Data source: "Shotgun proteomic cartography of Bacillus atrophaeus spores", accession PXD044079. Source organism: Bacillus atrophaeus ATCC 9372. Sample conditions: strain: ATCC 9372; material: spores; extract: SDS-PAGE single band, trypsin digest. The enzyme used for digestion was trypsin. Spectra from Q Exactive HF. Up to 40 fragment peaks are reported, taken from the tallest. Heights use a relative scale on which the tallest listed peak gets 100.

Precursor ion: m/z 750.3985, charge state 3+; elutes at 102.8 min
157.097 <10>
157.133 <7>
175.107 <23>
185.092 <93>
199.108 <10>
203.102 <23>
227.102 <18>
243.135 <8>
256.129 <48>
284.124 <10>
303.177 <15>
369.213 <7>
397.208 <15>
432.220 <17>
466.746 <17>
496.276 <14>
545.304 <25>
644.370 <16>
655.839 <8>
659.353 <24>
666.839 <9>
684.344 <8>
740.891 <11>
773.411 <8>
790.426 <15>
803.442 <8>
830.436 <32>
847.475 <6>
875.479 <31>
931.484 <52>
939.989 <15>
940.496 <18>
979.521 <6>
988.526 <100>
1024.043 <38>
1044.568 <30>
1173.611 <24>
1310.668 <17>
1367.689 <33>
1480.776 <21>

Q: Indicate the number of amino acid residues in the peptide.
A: 22 residues.

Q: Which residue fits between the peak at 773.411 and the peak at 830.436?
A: A residue mass of 57.021, that of glycine (G), matches the observed gap of 57.025.

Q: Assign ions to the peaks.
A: y3+ 303.177, y4+ 432.220, y5+ 545.304, y6+ 644.370, y7+ 773.411, y8+ 830.436, y9+ 931.484, y10+ 1044.568, y11+ 1173.611, y12+ 1310.668, y12++ 655.839, y13+ 1367.689, y13++ 684.344, y14+ 1480.776, y14++ 740.891, y15++ 790.426, y17++ 875.479, y19++ 988.526, y19+++ 659.353, y20++ 1024.043, b2+ 203.102, y19-H2O++ 979.521, b2-H2O+ 185.092, b3-H2O+ 256.129, a2+ 175.107, internal-PE-CO 199.108, internal-PE 227.102, internal-EI 243.135, internal-PEG 284.124, internal-PEGL 397.208, internal-PEGLV 496.276

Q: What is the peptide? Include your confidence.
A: TTAPEGLVLGHEITGEVIEAGR
Estimated probability: 99%